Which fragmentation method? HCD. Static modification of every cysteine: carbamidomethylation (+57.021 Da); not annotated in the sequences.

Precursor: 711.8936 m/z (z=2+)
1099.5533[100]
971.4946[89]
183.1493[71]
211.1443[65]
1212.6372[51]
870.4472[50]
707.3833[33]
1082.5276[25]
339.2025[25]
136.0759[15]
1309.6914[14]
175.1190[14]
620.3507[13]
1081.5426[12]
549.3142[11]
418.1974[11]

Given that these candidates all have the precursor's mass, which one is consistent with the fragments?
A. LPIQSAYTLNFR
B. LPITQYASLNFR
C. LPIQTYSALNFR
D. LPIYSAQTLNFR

Answer: C, LPIQTYSALNFR.

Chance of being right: 99%
Fragment assignments: y9 1099.5533 | y8 971.4946 | a2 183.1493 | b2 211.1443 | y10 1212.6372 | y7 870.4472 | y6 707.3833 | y9-17 1082.5276 | internal PIQ 339.2025 | immonium Y 136.0759 | y11 1309.6914 | y1 175.1190 | y5 620.3507 | y9-18 1081.5426 | y4 549.3142